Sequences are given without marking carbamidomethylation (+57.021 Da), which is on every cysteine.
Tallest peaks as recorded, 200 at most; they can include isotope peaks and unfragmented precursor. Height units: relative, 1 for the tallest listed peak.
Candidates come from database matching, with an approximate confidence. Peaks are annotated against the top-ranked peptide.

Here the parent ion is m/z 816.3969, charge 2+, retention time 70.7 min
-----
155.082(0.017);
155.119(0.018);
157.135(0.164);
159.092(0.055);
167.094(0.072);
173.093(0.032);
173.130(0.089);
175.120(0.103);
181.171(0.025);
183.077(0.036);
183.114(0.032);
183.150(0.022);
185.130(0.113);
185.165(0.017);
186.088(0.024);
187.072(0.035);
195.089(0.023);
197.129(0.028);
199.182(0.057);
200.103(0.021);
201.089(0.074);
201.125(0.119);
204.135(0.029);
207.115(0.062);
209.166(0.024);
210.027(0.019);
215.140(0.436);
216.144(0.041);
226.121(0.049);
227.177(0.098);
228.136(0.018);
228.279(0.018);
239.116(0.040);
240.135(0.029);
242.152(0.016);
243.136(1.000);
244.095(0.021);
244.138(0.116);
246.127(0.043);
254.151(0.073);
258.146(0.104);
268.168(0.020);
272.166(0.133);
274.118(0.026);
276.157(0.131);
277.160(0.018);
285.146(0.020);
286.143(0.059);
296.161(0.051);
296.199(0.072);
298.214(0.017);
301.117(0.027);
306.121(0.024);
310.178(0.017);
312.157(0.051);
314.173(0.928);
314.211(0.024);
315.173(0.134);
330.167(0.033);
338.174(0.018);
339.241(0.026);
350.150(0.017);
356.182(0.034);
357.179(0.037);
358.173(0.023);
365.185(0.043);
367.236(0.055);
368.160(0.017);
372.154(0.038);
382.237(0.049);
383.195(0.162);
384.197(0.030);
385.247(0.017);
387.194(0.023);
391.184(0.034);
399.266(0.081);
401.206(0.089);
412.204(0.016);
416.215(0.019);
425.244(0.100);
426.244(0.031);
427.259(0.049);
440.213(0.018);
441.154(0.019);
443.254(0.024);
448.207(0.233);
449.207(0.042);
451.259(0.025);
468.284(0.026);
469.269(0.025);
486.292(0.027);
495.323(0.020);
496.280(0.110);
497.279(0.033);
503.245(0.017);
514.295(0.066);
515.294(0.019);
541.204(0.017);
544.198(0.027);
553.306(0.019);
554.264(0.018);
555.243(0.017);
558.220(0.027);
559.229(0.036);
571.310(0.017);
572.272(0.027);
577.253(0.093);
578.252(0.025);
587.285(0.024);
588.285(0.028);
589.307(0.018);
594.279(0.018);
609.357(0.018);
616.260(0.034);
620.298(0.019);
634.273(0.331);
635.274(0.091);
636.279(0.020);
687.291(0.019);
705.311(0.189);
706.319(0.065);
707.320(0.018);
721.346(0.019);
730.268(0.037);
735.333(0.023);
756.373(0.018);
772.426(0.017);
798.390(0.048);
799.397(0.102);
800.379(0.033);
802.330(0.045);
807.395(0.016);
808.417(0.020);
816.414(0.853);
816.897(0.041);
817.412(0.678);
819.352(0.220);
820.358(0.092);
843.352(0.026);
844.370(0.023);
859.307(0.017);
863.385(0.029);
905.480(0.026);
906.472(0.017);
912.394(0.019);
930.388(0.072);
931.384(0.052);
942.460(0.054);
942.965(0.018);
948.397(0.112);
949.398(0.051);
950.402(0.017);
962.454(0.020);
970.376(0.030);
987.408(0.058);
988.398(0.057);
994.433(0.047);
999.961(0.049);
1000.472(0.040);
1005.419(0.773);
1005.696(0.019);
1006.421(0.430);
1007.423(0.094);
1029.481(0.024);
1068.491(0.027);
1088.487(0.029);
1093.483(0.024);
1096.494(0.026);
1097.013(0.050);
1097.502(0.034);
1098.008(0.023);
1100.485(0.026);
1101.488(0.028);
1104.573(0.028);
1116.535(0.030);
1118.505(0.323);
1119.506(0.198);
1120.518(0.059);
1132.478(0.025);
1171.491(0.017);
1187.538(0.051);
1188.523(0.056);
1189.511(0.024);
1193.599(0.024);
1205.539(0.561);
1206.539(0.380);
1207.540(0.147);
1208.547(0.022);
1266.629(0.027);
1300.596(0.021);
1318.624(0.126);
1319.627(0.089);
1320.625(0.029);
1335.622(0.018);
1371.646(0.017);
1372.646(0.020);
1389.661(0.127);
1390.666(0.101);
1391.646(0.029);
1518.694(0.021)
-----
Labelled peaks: 276.157 y2 +EK, 391.184 y3 +D, 448.207 y4 +G, 577.253 y5 +E, 634.273 y6 +G, 705.311 y7 +A, 819.352 y8 +N, 948.397 y9 +E, 1005.419 y10 +G, 1118.505 y11 +L, 1205.539 y12 +S, 1318.624 y13 +L, 1389.661 y14 +A, 1518.694 y15 +E, 243.136 b2 +LE, 314.173 b3 +A, 427.259 b4 +L, 514.295 b5 +S, 258.146 y2-H2O, 616.260 y6-H2O, 802.330 y8-NH3, 930.388 y9-H2O, 987.408 y10-H2O, 988.398 y10-NH3, 1100.485 y11-H2O, 1101.488 y11-NH3, 1371.646 y14-H2O, 1372.646 y14-NH3, 296.161 b3-H2O, 496.280 b5-H2O, 215.140 a2, 399.266 a4, 807.395 parent-H2O++, 157.135 int. AL-CO, 173.093 int. EA-CO, 173.130 int. LS-CO, 183.077 int. EA-H2O, 183.114 int. LS-H2O, 185.130 int. AL, 186.088 int. NA, 187.072 int. GE, 201.089 int. EA, 201.125 int. LS, 244.095 int. EN, 296.199 int. LSL-H2O, 301.117 int. GEN, 314.211 int. LSL, 372.154 int. GENA, 385.247 int. ALSL, 401.206 int. EALS, 216.144 a2 isotope, 244.138 b2 isotope, 277.160 y2 isotope, 449.207 y4 isotope, 497.279 b5-H2O isotope, 515.294 b5 isotope, 578.252 y5 isotope, 635.274 y6 isotope, 636.279 y6 2nd isotope, 706.319 y7 isotope, 707.320 y7 2nd isotope, 820.358 y8 isotope, 931.384 y9-H2O isotope, 949.398 y9 isotope, 950.402 y9 2nd isotope, 1006.421 y10 isotope, 1007.423 y10 2nd isotope, 1119.506 y11 isotope, 1120.518 y11 2nd isotope, 1206.539 y12 isotope, 1207.540 y12 2nd isotope, 1208.547 y12 3rd isotope, 1319.627 y13 isotope, 1320.625 y13 2nd isotope, 1390.666 y14 isotope
Ranked matches:
1. LEALSLGENAGEGDEK	near certain
Modifications: none | Chemical formula: C67H110N18O29 | Mass error: +6.5 ppm | Backbone bonds with an ion: 14 of 15 | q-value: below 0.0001 | Organism: Bombyx mori | Neutral mass: 1630.779 Da

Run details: The sample comes from Bombyx mori. Sample details: material: whole animal; time: egg, freshly laid (white); stage: egg. Cleavage enzyme: trypsin. Fragmentation by HCD; spectra measured on Orbitrap Exploris 480.